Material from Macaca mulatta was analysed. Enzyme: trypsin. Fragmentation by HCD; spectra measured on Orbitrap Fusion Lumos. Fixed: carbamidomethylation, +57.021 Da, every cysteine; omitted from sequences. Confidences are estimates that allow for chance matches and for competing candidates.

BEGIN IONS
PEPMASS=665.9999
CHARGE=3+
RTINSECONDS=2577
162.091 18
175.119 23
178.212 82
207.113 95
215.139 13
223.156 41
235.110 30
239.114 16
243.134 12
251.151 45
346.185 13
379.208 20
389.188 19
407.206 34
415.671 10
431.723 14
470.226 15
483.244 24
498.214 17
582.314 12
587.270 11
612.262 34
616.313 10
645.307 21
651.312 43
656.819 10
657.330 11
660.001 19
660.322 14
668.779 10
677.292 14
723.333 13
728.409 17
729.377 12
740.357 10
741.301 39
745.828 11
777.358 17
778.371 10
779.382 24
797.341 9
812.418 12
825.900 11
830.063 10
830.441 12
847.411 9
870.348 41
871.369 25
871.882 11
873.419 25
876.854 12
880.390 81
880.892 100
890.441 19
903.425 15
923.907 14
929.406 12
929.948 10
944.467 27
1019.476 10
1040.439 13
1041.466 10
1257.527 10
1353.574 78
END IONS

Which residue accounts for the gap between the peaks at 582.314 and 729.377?
The residue mass of phenylalanine (F) is 147.068, which matches the gap of 147.063.

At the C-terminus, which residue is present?
R, that is, arginine.

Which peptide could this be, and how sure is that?
HLTSPCKDINTFVHGNR, 99%

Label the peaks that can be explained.
175.119 is y1, 223.156 is a2, 251.151 is b2, 346.185 is y3, 407.206 is y7-NH3(2+), 470.226 is b8(2+), 483.244 is y4, 582.314 is y5, 660.001 is prec-H2O(3+), 660.322 is prec-NH3(3+), 729.377 is y6, 779.382 is y13(2+), 812.418 is y7-H2O, 825.900 is b14(2+), 830.441 is y7, 873.419 is y15(2+), 929.948 is y16(2+), 944.467 is y8
Probable co-eluting peptide: FSPATHPSEGLEENYCR (3+, m/z 665.30): 235.110 is b2, 498.214 is y3, 741.301 is y5, 870.348 is y6, 1353.574 is y11